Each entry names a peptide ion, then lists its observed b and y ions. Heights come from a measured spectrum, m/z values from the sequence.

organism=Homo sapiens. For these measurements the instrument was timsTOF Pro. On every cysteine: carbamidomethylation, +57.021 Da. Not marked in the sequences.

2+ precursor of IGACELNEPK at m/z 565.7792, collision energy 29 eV
242.150 100 = b3
1017.467 98 = y9
889.408 83 = y7
531.223 71 = b5
244.166 68 = y2
373.208 59 = y3
600.335 59 = y5
887.393 53 = b8
729.378 51 = y6
487.251 45 = y4
960.445 44 = y8
644.307 24 = b6

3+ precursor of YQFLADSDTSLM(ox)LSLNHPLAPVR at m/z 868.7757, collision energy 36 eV
933.991 100 = y17++
395.240 96 = y7++
292.129 86 = b2
439.198 83 = b3
652.414 77 = y6
1388.604 74 = b12
890.475 71 = y16++
991.504 53 = y18++
1027.023 50 = y19++
738.921 43 = y13++
552.282 40 = b4
1157.099 39 = y21++
552.320 36 = y10++
623.319 33 = b5
738.346 31 = b6
1216.716 25 = y11

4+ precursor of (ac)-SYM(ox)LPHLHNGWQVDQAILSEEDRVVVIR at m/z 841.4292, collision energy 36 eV
749.933 100 = y13++
440.149 99 = b3
428.772 85 = y7++
868.896 74 = b14++
293.113 71 = b2
697.819 68 = b11++
519.247 62 = b8++
493.293 57 = y8++
714.414 56 = y12++
921.010 55 = y16++
1163.611 53 = y20++
601.330 50 = y10++
871.476 49 = y15++
985.039 45 = y17++
1078.079 42 = y18++
761.848 41 = b12++
787.344 39 = b6
1114.621 39 = y9
1201.654 28 = y10
553.233 27 = b4
900.428 15 = b7

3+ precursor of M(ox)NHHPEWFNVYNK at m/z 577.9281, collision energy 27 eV
424.219 100 = y3
381.653 98 = b6++
605.248 92 = b9++
637.330 86 = y5
793.336 81 = b12++
536.203 80 = b4
474.693 75 = b7++
762.299 70 = b6
654.783 61 = b10++
523.287 53 = y4
784.399 53 = y6
598.790 41 = y9++
970.478 36 = y7
262.147 35 = y4++
948.378 15 = b7

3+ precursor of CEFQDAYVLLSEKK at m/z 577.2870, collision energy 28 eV
604.366 100 = y5
717.451 83 = y6
680.234 49 = b5
751.272 42 = b6
647.356 38 = y11++
720.890 34 = y12++
583.327 33 = y10++
816.519 32 = y7
565.208 30 = b4
491.282 29 = y4
275.208 28 = y2
290.081 25 = b2
914.335 25 = b7
437.149 24 = b3
785.412 20 = y13++
979.582 20 = y8
490.295 18 = y8++
792.374 17 = b13++
404.250 14 = y3
1165.646 14 = y10
1013.403 7 = b8

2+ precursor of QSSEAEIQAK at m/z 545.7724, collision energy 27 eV
659.372 100 = y6
588.335 71 = y5
346.208 53 = y3
788.415 52 = y7
875.447 52 = y8
459.293 29 = y4

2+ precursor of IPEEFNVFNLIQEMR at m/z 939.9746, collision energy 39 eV
789.429 100 = y6
616.298 69 = b5
676.345 62 = y5
563.261 47 = y4
435.202 47 = y3
730.341 44 = b6
1090.520 39 = b9
903.472 38 = y7
1149.609 37 = y9
1263.651 35 = y10
1203.604 33 = b10
1050.540 31 = y8
829.409 24 = b7
976.477 19 = b8

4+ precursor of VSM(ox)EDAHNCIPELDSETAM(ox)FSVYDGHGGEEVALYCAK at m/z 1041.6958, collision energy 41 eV
530.695 100 = b9++
695.825 77 = y13++
635.763 76 = b11++
587.237 69 = b10++
378.181 67 = y3
922.377 66 = b16++
1173.466 64 = b10
834.870 56 = y15++
884.404 52 = y16++
725.365 49 = y6
541.244 49 = y4
927.920 44 = y17++
1161.014 43 = y21++
1001.454 42 = y18++
1269.052 37 = y23++
972.901 31 = b17++
1198.988 29 = b21++
1082.519 28 = y9
786.309 26 = b7
814.340 25 = b14++
654.328 21 = y5
756.827 21 = b13++
1074.972 18 = y19++
1155.472 18 = b20++
700.284 16 = b12++
578.213 15 = b5
1060.382 15 = b9

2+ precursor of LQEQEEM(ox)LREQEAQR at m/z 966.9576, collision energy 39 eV
499.251 100 = b4
374.215 90 = y3
628.294 74 = b5
631.316 63 = y5
1305.622 52 = y10
371.193 20 = b3

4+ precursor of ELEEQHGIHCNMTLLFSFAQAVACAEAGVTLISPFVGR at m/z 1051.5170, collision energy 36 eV
662.362 100 = y6
989.578 83 = y9
909.483 66 = y18++
575.330 61 = y5
903.419 61 = b15++
846.877 54 = b14++
775.446 50 = y7
976.953 50 = b16++
1020.469 47 = b17++
608.856 44 = y12++
1094.004 42 = b18++
1394.138 41 = b24++
544.827 38 = y10++
888.530 31 = y8
1145.668 31 = y11
1073.501 29 = b9
1216.705 17 = y12
1690.851 12 = y31++